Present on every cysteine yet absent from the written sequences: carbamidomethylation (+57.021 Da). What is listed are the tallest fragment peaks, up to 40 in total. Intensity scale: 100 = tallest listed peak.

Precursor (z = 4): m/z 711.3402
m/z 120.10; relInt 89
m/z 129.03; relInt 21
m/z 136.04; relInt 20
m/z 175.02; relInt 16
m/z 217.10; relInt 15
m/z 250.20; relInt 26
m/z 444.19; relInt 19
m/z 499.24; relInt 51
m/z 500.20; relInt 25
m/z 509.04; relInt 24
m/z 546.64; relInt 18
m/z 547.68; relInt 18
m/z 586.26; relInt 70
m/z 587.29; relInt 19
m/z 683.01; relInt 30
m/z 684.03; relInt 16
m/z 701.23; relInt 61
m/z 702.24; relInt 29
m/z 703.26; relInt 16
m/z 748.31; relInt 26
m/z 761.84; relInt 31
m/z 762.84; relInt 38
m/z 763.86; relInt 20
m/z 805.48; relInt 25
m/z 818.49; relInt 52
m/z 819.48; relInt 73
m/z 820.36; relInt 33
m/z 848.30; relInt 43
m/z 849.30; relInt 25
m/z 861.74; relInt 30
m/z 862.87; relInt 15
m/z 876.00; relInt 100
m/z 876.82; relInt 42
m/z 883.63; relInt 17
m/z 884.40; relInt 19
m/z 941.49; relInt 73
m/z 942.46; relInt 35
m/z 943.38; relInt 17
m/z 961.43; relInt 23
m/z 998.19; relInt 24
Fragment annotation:
- y1 +R, 175.02
- y4 +PLN, 499.24
- y4^2, 250.20
- y5 +S, 586.26
- y6 +D, 701.23
- y7 +F, 848.30
- y8 +L, 961.43
- b12^2, 683.01
- b13^2 +C, 762.84
- b13^3, 509.04
- b14^2 +L, 819.48
- b15^2 +L, 876.00
- b16^2 +M, 941.49
- y9^2 or b14^3, 546.64
- imm(F), 120.10
- y5 M+1, 587.29
- y6 M+1, 702.24
- y7 M+1, 849.30
Possible sequences: {"DPGSCRPDITHQCLLMLFDSPLNR": "very likely, 90%"}
PTMs: only the fixed ones; Intensity explained: 60%; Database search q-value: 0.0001; Observed mass: 2841.332 Da; Order not fixed by the main ion series: D1-Q12, P21-N23

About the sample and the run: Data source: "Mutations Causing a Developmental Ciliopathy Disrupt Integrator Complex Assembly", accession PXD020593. Organisms in this study: Drosophila melanogaster and Homo sapiens. Conditions of this sample: strain: S2. enzyme=trypsin. The mass spectrometer was Orbitrap Fusion. MS2 resolution: low (0.5 m/z tolerance).